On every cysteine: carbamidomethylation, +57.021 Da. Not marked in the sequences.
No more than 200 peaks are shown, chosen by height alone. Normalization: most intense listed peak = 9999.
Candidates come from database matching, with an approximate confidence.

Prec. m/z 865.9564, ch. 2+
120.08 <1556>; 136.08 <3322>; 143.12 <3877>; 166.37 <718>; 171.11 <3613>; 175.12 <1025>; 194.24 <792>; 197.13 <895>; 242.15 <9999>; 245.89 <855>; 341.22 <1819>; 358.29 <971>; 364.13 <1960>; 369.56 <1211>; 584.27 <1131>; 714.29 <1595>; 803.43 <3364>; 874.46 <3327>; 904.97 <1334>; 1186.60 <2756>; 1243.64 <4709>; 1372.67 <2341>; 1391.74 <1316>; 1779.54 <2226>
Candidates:
  GIAVFGPSQAGAQIEASK: 0.90
PTMs: none; Molecular formula: C76H123N21O25; Monoisotopic mass: 1729.8999 Da; Precursor mass error: -1.0 ppm; Matched intensity: 56%; Backbone bonds with an ion: 6 of 17; From protein: Phosphoribosylamine--glycine ligase (purD, Q31PR4); Position in protein: 88-105; Protein's organism: Synechococcus elongatus; Precursor neutral mass: 1729.898 Da; Order not fixed by the main ion series: G1-I2, P7-Q9, A10-K18
Ions assigned: 242.15 (b3), 1243.64 (y13), 143.12 (a2), 171.11 (b2), 874.46 (y9), 1186.60 (y12), 341.22 (b4), 120.08 (imm. F)

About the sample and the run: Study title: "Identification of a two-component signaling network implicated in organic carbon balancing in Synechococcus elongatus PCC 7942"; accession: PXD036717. Organism of origin: Synechococcus elongatus PCC 7942 = FACHB-805. Experimental condition: strain: PCC 7942; material: cells; genotype: sucrose export strain (CscB-SPS); extract: streptavidin-enriched biotinylated proteins; comparison: NblS-APEX2 bait versus parent strain without fusion. For digestion, trypsin was used. What were the spectra measured on? Q Exactive. Charge deconvolution was applied to those fragments whose charge was readable.